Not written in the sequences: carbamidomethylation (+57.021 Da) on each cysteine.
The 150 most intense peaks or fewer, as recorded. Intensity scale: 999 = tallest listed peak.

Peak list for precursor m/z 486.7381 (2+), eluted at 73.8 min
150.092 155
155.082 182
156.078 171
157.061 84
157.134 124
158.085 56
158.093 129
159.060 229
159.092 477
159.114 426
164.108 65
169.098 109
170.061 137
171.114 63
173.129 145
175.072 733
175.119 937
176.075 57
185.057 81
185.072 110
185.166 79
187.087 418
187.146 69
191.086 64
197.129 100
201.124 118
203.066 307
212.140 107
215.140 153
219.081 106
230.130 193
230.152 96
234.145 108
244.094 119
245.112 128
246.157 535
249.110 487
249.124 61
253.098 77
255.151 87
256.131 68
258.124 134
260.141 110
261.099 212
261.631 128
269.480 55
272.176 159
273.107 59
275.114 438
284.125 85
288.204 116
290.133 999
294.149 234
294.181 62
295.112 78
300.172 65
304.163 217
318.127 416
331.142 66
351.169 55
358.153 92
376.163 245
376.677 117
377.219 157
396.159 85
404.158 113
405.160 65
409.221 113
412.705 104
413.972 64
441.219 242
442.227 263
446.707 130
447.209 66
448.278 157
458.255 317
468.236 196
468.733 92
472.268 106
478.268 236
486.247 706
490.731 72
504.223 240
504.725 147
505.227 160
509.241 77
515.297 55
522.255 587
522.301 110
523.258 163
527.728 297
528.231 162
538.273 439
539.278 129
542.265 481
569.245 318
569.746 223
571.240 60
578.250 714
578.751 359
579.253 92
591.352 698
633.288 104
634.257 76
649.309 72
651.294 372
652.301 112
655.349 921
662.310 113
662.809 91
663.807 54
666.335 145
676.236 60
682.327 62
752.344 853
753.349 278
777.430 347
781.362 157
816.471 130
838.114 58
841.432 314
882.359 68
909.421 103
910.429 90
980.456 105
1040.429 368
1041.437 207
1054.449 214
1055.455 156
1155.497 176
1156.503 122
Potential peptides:
1. MWITFM(+15.99)K, 98%
Elemental formula: C46H69N9O10S2 | Measured neutral mass: 971.462 Da
Ions assigned:
y2+ +M(+15.99)K	294.149
y3+ +F	441.219
y4+ +T	542.265
y5+ +I	655.349
y6+ +W	841.432
b2+ +MW	318.127
y2-CH4SO+	230.152
y3-CH4SO+	377.219
y4-CH4SO+	478.268
y5-CH4SO+	591.352
y6-CH4SO+	777.430
y6-NH3++	412.705
a2+	290.133
W immonium	159.092
Looks chimeric with: AWM(+15.99)AAQDQPHER, charge 3, m/z 485.89; its peaks: y1+ 175.119, b2+ 258.124, y2+ 304.163, b3+ 405.160, y4+ 538.273, y5+ 666.335, y6+ 781.362, y7+ 909.421, y8+ 980.456

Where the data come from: In terms of species, the sample is from Chlamydomonas reinhardtii. Digestion was done with trypsin. MS used: Orbitrap Exploris 480.